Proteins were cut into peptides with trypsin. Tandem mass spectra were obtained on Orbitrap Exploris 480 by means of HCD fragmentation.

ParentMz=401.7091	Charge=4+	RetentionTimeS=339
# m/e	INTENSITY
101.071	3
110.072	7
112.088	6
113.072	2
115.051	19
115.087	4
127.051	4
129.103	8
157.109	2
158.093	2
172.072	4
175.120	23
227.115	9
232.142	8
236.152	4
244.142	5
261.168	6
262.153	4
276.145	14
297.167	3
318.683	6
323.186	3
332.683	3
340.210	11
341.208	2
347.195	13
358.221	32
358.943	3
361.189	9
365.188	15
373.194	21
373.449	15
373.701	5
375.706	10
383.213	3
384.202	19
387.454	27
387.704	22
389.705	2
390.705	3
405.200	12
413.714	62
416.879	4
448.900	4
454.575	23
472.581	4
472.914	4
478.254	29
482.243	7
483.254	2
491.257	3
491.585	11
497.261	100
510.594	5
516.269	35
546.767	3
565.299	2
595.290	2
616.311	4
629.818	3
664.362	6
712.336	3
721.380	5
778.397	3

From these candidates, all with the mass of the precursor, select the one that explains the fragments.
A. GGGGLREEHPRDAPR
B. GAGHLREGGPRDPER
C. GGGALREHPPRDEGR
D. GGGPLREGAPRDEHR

Answer: C
Matched fragment ions of the b and y series: 6 for A, 8 for B, 17 for C and 8 for D.

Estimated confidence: 99%
Fragment assignments: y1 (175.120), y2 (232.142), y3 (361.189), y6^2 (365.188), y7^2 (413.714), y7^3 (276.145), y8^2 (482.243), y9^2 (546.767), y10^3 (416.879), y11^3 (454.575), y12^3 (478.254), y12^4 (358.943), y13^3 (497.261), y14^3 (516.269), y14^4 (387.454), b2 (115.051), b3 (172.072), b8 (778.397), b8^2 (389.705), y1-H2O (157.109), y1-NH3 (158.093), y6-NH3 (712.336), y7-NH3^2 (405.200), PPRDE internal (595.290), imm H (110.072), imm R-NH3 (112.088), y14^4 M+1 (387.704)